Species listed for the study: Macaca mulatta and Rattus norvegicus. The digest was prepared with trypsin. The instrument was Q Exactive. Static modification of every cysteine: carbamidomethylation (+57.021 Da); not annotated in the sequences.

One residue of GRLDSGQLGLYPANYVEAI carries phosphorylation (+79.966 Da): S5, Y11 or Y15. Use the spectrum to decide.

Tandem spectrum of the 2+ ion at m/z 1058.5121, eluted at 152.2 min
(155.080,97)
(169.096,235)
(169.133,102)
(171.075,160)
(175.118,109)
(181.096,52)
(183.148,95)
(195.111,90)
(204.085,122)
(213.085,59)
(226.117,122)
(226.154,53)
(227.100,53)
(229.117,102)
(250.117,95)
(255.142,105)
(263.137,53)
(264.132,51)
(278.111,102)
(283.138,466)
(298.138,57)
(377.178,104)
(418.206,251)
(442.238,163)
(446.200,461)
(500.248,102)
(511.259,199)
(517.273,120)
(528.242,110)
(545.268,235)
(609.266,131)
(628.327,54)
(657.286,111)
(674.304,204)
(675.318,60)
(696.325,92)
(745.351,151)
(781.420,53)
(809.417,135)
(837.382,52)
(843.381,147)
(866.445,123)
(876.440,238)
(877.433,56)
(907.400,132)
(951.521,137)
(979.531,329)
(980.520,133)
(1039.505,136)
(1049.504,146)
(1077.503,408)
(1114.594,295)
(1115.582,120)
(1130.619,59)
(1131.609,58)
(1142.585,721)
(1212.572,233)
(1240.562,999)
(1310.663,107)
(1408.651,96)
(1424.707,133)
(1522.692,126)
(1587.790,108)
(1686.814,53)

Checked against b8 at 907.400, y9 at 1039.505 and b10 at 1077.503: S5 fits, no fit for Y11. A fit to y8 at 876.440, b10 at 1077.503 and b11 at 1240.562 is obtained with S5 and not with Y15. The site is S5, and the peptide is written GRLDS[Phospho]GQLGLYPANYVEAI.

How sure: high
Fragment ions: 169.096 (int(PA)); 229.117 (int(LD)); 250.117 (int(NY-28)); 263.137 (int(YV)); 278.111 (int(NY)); 283.138 (int(PAN)); 377.178 (int(NYV)); 442.238 (b4); 446.200 (int(YPAN)); 511.259 (b5-98); 545.268 (int(PANYV)); 809.417 (b8-98); 843.381 (b15^2); 866.445 (b9-98); 876.440 (y8); 907.400 (b8); 979.531 (b10-98); 1039.505 (y9); 1049.504 (parent-18^2); 1077.503 (b10); 1142.585 (b11-98); 1212.572 (a11); 1240.562 (b11); 1408.651 (b13); 1424.707 (b14-98); 1522.692 (b14); 1587.790 (b15-98)